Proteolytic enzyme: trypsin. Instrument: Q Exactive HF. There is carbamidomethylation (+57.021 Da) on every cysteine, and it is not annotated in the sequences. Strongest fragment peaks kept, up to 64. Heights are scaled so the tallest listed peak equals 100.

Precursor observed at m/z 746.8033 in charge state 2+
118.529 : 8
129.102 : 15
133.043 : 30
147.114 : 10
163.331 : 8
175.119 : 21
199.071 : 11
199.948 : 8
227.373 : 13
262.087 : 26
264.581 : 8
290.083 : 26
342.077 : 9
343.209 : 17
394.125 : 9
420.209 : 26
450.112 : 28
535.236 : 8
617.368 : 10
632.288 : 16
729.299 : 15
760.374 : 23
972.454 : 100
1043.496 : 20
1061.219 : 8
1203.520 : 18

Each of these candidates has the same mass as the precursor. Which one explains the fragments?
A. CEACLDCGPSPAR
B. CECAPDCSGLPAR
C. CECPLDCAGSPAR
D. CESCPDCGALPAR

Choose B, CECAPDCSGLPAR. Matched b and y ions by option: 5 for A, 8 for B, 6 for C and 4 for D.

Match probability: 0.99
Assigned peaks: 133.043 (a1); 175.119 (y1); 262.087 (a2); 290.083 (b2); 343.209 (y3); 450.112 (b3); 760.374 (y7); 972.454 (y9); 1043.496 (y10); 1203.520 (y11)